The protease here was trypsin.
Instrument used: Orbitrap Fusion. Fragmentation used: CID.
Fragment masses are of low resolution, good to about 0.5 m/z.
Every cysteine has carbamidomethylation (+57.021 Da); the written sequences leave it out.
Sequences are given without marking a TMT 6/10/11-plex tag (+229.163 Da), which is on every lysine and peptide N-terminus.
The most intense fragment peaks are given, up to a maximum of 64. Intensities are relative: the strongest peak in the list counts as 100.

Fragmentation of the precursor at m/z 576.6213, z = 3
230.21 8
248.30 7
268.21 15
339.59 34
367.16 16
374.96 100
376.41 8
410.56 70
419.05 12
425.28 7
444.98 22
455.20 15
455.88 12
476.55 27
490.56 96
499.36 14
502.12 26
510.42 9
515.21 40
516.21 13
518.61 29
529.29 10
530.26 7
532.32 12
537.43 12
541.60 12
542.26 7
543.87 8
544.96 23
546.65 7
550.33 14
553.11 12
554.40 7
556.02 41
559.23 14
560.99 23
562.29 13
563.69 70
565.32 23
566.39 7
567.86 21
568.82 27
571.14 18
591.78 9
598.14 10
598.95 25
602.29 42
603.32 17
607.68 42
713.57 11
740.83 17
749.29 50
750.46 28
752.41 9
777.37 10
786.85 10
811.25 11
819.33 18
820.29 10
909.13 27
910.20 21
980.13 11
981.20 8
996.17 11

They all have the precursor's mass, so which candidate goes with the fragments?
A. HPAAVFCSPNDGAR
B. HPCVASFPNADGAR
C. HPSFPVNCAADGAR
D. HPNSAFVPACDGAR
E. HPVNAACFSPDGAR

Pick E, HPVNAACFSPDGAR.

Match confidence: 0.99
Identified fragments:
| m/z | ion |
|---|---|
| 339.59 | b4++ |
| 367.16 | b1 |
| 374.96 | b5++ or y7++ |
| 410.56 | b6++ |
| 455.20 | y8++ |
| 490.56 | y9++ or b7++ |
| 515.21 | y5 |
| 516.21 | y5 iso1 |
| 563.69 | b8++ |
| 602.29 | y6 |
| 603.32 | y6 iso1 |
| 607.68 | b9++ |
| 713.57 | b11++ |
| 749.29 | y7 |
| 750.46 | y7 iso1 |
| 777.37 | b13++ |
| 819.33 | b6 |
| 820.29 | b6 iso1 |